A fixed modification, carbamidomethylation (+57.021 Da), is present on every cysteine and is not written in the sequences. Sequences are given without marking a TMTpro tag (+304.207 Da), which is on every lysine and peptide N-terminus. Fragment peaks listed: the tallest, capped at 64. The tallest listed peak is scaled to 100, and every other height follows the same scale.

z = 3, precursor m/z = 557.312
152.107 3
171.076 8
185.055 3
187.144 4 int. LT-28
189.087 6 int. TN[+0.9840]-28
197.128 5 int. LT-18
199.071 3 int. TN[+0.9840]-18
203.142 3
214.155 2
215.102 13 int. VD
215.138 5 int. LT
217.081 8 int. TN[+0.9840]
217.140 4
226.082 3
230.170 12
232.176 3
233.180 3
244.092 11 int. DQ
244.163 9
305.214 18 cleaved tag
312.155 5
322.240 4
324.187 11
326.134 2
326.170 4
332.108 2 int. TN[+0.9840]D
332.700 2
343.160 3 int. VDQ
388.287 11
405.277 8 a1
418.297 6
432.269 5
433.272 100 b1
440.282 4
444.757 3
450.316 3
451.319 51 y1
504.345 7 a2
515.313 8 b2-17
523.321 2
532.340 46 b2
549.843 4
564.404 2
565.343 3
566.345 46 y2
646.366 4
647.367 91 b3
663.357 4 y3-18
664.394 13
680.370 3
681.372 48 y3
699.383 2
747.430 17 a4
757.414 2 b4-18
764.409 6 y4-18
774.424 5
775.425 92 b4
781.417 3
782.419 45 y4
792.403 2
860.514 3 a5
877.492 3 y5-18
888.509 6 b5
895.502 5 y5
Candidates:
#1 QVDQLTN[+0.9840]DK, probability 0.99
Theoretical neutral mass: 1668.9180 Da | Cleavages seen: 8 of 8 | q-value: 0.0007 | From protein: Vimentin (VIM, P08670) | Species: Homo sapiens | Order not fixed by the main ion series: none

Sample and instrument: The sample was taken from Homo sapiens. Proteins were digested with trypsin. MS2 spectra: HCD, acquired on Orbitrap Exploris 480.